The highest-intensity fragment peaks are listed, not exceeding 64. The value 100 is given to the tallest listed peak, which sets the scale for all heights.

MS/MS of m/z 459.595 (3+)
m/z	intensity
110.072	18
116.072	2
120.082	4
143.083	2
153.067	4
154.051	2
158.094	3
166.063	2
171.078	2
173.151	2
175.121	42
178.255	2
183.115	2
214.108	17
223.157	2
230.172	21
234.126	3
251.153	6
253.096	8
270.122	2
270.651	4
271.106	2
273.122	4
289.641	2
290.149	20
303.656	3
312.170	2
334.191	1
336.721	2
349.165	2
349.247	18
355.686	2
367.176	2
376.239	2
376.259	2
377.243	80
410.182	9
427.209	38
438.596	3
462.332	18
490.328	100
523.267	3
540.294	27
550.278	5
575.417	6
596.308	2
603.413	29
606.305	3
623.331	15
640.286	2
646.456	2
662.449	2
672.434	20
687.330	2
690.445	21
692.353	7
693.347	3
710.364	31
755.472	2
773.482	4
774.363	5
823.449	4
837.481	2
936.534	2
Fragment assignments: 175.121 [y1 +R], 290.149 [y2 +D], 427.209 [y3 +H], 214.108 [y3^2], 540.294 [y4 +L], 270.651 [y4^2], 687.330 [y5 +M[Oxidation]], 774.363 [y6 +S], 377.243 [b1 +[TMT6plex]-F], 490.328 [b2 +L], 603.413 [b3 +I], 690.445 [b4 +S], 837.481 [b5 +M[Oxidation]], 158.094 [y1-17], 273.122 [y2-17], 410.182 [y3-17], 523.267 [y4-17], 623.331 [y5-64], 710.364 [y6-64], 823.449 [y7-64], 936.534 [y8-64], 672.434 [b4-18], 773.482 [b5-64], 349.247 [a1], 462.332 [a2], 575.417 [a3], 662.449 [a4], 223.157 [internal LH-28], 251.153 [internal LH], 253.096 [internal HD], 110.072 [immonium H], 120.082 [immonium F], 230.172 [tag ion]
Call: [TMT6plex]-FLISM[Oxidation]LHDR - 0.99
Mods: a TMT 6/10/11-plex tag on the N-terminus and oxidation on M5
Chemical formula: C59[13C]4H102N15[15N]O16S
Calculated monoisotopic mass: 1375.7485 Da
Share of listed intensity explained: 89%
Bond coverage: 8 of 8
Protein match: Transcriptional regulator, LysR family (Dhaf_0263, B8G0R2)
Location: 288-296
Neutral mass: 1375.763 Da

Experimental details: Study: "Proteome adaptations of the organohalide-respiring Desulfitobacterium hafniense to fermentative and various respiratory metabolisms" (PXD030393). The origin of the sample is Desulfitobacterium hafniense DCB-2. Protease: trypsin. MS instrument: Orbitrap Fusion Lumos | fragmentation: HCD.